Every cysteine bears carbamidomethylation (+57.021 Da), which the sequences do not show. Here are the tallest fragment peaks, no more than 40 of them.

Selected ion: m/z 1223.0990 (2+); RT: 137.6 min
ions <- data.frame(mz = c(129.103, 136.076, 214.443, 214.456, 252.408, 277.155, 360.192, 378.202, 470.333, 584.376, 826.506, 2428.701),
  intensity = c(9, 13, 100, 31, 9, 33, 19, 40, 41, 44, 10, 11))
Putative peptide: LYTLYM[Oxidation]ENDAEM[Oxidation]IEINPLIK [probable, 90%]
Precursor mass error: -0.8 ppm
Bonds covered: 5 of 19
Ion assignments:
y1-H2O 129.103
imm(Y) 136.076
b2 277.155
b3-H2O 360.192
b3 378.202
y4 470.333
y5 584.376
y7 826.506

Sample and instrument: Sample details: organism: microbial mat metagenome (Epsilon- and Gammaproteobacteria); material: filamentous microbial biofilm; setting: shallow-water marine gas vent, about 3 m depth; extract: total protein, Laemmli buffer and urea, in-gel trypsin digest; method: label-free nanoLC-MS/MS, C18, Q Exactive HF, data-dependent acquisition. The proteins were cleaved with trypsin.